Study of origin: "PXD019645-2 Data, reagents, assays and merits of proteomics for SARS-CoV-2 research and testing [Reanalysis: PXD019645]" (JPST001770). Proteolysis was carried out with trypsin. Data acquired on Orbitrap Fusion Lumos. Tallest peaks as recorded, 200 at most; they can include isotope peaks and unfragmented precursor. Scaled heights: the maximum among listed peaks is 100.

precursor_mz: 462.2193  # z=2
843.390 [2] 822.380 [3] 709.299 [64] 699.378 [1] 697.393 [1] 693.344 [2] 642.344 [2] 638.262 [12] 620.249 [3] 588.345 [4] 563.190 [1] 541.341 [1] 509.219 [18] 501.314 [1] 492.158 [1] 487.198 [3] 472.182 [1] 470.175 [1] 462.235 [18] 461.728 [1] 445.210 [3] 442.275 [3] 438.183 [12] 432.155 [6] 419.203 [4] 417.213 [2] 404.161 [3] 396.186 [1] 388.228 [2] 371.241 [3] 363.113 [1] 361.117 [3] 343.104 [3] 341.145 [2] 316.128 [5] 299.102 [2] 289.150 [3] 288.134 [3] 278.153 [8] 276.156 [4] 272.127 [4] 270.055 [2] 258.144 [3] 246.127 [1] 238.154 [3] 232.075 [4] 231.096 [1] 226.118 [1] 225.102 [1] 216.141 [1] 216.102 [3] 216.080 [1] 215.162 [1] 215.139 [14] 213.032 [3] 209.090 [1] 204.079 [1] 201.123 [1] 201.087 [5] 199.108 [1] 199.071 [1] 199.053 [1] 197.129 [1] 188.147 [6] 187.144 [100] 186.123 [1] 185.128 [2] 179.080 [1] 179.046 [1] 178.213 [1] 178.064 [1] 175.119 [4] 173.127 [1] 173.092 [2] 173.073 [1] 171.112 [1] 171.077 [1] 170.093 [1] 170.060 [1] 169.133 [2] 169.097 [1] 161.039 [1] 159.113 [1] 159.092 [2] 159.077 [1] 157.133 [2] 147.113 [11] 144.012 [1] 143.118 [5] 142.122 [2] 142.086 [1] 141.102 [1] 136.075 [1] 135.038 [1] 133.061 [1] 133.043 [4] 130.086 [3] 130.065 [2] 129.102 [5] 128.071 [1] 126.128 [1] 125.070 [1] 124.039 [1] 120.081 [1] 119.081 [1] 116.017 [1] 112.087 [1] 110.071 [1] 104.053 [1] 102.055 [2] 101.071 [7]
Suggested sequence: TLAEAC(cam)MK
Reliability: near certain, 99%
Elemental formula: C37H66N10O13S2 | Calculated mass: 922.4252 Da | Precursor mass error: -1.3 ppm | Intensity explained: 66% | Backbone bonds with an ion: 7 of 7 | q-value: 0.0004 | Precursor neutral mass: 922.424 Da | Order taken from the database: none
Annotated peaks:
* 102.06 = immonium E
* 104.05 = immonium M
* 129.10 = y1-H2O
* 130.09 = y1-NH3
* 133.04 = immonium C(cam)
* 147.11 = y1
* 157.13 = int. LA-CO
* 173.09 = int. AE-CO
* 185.13 = int. LA
* 187.14 = a2
* 188.15 = a2 13C
* 197.13 = b2-H2O
* 201.09 = int. AE
* 204.08 = int. AC(cam)-CO
* 215.14 = b2
* 232.08 = int. AC(cam)
* 278.15 = y2
* 343.10 = int. EAC(cam)-H2O
* 361.12 = int. EAC(cam)
* 363.11 = int. AC(cam)M
* 432.16 = int. AEAC(cam)
* 438.18 = y3
* 492.16 = int. EAC(cam)M
* 509.22 = y4
* 620.25 = y5-H2O
* 638.26 = y5
* 709.30 = y6
* 822.38 = y7